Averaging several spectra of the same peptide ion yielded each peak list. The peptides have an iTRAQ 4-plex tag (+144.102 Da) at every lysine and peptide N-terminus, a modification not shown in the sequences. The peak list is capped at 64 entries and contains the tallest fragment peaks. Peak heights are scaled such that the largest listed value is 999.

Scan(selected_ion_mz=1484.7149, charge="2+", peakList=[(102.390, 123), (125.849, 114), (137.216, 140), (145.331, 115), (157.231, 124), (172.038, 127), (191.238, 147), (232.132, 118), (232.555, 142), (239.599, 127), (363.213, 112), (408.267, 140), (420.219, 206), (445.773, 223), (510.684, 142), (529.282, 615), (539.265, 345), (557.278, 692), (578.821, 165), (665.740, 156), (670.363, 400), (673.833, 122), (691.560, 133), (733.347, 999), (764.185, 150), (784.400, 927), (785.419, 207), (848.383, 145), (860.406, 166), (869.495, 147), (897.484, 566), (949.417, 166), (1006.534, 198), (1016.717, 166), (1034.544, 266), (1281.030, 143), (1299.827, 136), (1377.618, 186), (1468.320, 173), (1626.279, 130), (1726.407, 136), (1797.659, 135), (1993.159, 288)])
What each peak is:
733.347  y6
784.400  b6
557.278  b4
529.282  a4
897.484  b7
670.363  b5
539.265  b4-H2O
1034.544  b8
420.219  b3
860.406  y15++
949.417  y8
869.495  a7
848.383  y7
Peptide matches:
- STSHINLHNTTEINNAQTDTQNNTR | 90%
Formula: C116[13C]3H194N41[15N]O47 | Matched intensity: 56% | Residues whose order the peaks leave open: S1-S3, N9-T10, T11-Q17, T20-R25

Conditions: The sample was sourced from Plasmodium falciparum. The method of fragmentation was HCD.